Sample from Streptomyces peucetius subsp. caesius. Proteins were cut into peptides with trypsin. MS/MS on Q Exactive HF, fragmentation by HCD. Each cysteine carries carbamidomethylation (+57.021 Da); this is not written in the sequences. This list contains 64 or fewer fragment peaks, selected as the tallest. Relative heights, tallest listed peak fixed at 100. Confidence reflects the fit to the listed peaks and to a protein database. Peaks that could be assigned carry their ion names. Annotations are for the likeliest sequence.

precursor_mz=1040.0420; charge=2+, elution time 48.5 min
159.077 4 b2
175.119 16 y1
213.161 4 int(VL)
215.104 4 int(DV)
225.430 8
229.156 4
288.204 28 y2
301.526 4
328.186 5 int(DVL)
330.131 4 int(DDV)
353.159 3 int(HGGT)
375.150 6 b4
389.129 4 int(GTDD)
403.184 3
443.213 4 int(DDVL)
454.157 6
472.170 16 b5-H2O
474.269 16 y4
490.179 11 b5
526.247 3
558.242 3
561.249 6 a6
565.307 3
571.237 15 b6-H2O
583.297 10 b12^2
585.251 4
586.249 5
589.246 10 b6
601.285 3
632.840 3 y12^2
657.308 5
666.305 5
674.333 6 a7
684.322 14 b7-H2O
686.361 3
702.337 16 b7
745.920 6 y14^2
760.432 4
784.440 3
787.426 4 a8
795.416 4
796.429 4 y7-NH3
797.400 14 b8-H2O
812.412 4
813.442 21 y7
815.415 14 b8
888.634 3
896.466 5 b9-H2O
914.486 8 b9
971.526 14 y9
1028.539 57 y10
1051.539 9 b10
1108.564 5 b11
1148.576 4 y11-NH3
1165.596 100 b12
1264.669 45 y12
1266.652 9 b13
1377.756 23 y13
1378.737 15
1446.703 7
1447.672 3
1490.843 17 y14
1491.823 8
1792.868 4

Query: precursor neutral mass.
The expression (m/z − 1.00728) × 2 evaluates to 2078.069 Da.

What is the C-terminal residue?
R, that is, arginine.

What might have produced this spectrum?
  TGTDDVLLVHGGTPLEGEIR: 99%

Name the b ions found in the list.
b2, b4, b5, b6, b7, b8, b9, b10, b11, b12 and b13.

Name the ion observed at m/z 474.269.
The annotation at m/z 474.269 is y4, which stands for the last 4 residues (GEIR), charge 1+.

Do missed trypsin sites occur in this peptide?
No site was missed.